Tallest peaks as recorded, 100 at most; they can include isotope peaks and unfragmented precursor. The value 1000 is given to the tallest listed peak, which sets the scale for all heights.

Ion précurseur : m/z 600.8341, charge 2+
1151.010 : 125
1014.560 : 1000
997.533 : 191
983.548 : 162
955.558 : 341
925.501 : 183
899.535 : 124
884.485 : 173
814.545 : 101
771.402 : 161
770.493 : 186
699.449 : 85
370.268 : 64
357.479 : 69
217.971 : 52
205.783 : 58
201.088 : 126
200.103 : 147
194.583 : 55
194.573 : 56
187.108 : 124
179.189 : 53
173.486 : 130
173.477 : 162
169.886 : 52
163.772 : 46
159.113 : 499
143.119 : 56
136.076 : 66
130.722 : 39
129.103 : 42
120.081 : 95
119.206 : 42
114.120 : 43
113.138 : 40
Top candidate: SVDEALRLVQA (prob. 99%)
Modifications: none | Bond coverage: 7 of 10 | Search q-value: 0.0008 | Source protein: Peroxiredoxin-2 (PRDX2, P32119) | Organism: Homo sapiens
Matched peaks:
ion	m/z
y(9)	1014.560
a(2)	159.113
a(9)	955.558
y(9)-17	997.533
y(7)	770.493
b(8)	884.485
b(9)	983.548
b(7)	771.402
y(2)-18	200.103
y(2)-17	201.088
b(2)	187.108
y(8)	899.535
y(6)	699.449

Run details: Taxon: Homo sapiens. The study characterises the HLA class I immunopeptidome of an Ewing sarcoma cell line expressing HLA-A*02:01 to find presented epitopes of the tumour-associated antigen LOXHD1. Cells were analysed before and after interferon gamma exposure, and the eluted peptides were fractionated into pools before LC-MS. Sample details: run type: fraction series; strain: SK-N-MC expressing HLA-A*02:01; material: cells; health: Ewing sarcoma; treatment: untreated; extract: HLA class I peptides (bb7.2 immunoprecipitation); fraction: 1. These are peptides measured without any protease digest. The data come from Orbitrap Fusion.